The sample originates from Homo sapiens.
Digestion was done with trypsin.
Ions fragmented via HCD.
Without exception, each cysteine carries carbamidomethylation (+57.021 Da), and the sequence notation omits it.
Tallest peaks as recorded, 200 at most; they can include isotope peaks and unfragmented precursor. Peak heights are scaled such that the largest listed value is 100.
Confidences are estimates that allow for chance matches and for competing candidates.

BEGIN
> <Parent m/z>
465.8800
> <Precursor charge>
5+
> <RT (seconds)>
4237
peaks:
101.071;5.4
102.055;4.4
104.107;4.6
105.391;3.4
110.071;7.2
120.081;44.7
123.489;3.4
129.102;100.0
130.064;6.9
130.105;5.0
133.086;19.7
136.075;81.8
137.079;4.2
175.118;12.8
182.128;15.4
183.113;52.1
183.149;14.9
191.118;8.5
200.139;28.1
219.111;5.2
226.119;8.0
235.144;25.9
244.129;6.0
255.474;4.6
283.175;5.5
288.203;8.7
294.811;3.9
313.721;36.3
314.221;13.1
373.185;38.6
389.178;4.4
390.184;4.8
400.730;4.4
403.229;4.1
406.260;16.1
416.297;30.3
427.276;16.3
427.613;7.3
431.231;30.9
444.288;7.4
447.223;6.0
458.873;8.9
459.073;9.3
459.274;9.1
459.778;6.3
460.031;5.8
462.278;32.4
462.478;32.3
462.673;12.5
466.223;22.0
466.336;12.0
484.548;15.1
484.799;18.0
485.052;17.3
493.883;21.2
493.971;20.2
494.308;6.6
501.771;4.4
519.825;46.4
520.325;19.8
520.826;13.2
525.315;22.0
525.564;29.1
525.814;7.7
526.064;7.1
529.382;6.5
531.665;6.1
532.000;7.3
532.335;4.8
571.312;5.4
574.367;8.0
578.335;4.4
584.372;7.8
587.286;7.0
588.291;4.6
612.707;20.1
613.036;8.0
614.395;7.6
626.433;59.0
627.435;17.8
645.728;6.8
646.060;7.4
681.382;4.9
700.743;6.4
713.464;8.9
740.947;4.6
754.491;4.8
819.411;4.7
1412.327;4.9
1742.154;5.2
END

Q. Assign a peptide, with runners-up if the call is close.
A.
* QVYVDKLAELKNLGQPIKIR 0.99

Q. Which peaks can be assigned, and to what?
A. 175.118: y1 +R, 288.203: y2 +I, 416.297: y3 +K, 529.382: y4 +I, 626.433: y5 +P, 313.721: y5++, 754.491: y6 +Q, 406.260: y7++ +G, 519.825: y9++ +NL, 427.276: y11+++ +LK, 493.971: y13+++ +AE, 531.665: y14+++ +L, 574.367: y15+++ +K, 612.707: y16+++ +D, 645.728: y17+++ +V, 373.185: b3-H2O, 587.286: b5-H2O, 571.312: b10-H2O++, 101.071: a1, 200.139: a2, 462.278: parent-H2O^5, 226.119: internal-QP, 244.129: internal-DK, 102.055: imm(E), 136.075: imm(Y), 137.079: imm(Y) 13C, 314.221: y5++ 13C, 427.613: y11+++ 13C, 462.478: parent-H2O^5 13C, 494.308: y13+++ 13C, 520.325: y9++ 13C, 520.826: y9++ 13C2, 532.000: y14+++ 13C, 532.335: y14+++ 13C2, 588.291: b5-H2O 13C, 613.036: y16+++ 13C, 627.435: y5 13C, 646.060: y17+++ 13C

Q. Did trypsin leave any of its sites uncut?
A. 3, after K6, K11 and K18.